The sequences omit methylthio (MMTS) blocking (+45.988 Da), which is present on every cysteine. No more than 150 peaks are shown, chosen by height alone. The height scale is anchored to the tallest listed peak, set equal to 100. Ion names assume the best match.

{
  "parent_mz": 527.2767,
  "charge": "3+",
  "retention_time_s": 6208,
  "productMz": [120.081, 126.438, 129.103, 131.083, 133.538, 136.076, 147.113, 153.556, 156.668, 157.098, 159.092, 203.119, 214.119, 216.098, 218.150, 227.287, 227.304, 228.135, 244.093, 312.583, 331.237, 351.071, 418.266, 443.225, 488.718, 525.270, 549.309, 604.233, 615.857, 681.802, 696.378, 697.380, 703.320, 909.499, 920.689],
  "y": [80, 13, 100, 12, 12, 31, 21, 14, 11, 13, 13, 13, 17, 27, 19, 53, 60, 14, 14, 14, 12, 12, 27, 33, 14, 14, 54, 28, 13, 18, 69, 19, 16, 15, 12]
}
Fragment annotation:
120.081,immonium F
129.103,y(1)-H2O
147.113,y(1)
214.119,NV internal
216.098,b(2)
218.150,y(2)
228.135,NL internal
244.093,EN internal
331.237,y(3)
418.266,y(4)
443.225,b(4)
525.270,b(5)-NH3
549.309,y(5)
696.378,y(6)
697.380,y(6) isotope
909.499,y(8)
Possible sequences:
* TNLNVENVFMSIAK [0.99]
Modified residues: none | Chemical formula: C69H114N18O22S | Theoretical neutral mass: 1578.8076 Da | Mass error: +0.4 ppm | Intensity explained: 59% | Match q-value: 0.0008 | Protein match: Ras-related protein RABE1d (RABE1D, Q9LZD4) | Protein's organism: Arabidopsis thaliana | Observed mass: 1578.808 Da | Order not shown by the fragments: T1-N2, L3-N4, V5-E6, N7-V8

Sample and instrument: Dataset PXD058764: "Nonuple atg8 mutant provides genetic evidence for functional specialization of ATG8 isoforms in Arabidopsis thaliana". Sample from Arabidopsis thaliana. Recorded for this sample: strain: Col-0; material: seedlings, 7-day-old; extract: streptavidin pull-down of biotinylated proteins, on-bead trypsin digest. Digestion was done with trypsin. The mass spectrometer used was Orbitrap Exploris 480, with HCD as the fragmentation method.